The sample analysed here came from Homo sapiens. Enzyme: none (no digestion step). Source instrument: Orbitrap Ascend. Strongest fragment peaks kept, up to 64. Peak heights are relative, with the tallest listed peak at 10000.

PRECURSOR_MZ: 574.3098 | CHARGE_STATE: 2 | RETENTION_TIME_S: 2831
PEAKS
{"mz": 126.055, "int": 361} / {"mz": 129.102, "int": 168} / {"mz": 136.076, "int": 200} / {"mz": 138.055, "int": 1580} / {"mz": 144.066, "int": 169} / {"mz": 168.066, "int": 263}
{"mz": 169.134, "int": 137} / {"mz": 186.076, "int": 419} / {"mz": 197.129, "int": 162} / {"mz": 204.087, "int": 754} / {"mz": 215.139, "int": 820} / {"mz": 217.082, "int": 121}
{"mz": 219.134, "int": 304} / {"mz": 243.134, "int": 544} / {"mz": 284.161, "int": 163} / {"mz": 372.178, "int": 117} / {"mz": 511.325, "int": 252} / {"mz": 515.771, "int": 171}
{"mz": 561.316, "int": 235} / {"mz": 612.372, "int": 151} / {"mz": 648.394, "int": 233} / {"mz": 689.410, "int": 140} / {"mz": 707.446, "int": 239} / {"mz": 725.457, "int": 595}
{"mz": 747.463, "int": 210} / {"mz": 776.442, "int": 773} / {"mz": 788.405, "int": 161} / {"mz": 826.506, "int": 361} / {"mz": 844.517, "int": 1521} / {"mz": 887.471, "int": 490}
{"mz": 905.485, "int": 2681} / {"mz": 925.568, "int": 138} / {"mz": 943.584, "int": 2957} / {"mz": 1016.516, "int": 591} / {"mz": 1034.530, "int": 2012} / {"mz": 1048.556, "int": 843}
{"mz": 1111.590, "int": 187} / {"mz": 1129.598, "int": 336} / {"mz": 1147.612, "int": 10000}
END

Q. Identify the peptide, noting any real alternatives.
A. IEESKRWTV
Confidence: 0.99

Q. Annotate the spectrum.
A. 1147.61 (p) | 905.49 (y7) | 1034.53 (y8) | 215.14 (a2) | 776.44 (y6) | 1016.52 (y8-H2O) | 243.13 (b2) | 887.47 (y7-H2O) | 219.13 (y2) | 561.32 (y4) | 515.77 (b8++) | 689.41 (y5) | 372.18 (b3)

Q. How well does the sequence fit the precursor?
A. theoretical_mz=574.3089; error=+1.5 ppm.

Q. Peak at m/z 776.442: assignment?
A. m/z 776.442 represents y6, namely the last 6 residues (SKRWTV), charge 1+.

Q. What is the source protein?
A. Intermembrane lipid transfer protein VPS13D (VPS13D, Q5THJ4), residues 701 to 709.

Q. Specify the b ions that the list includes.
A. b2, b3 and b8.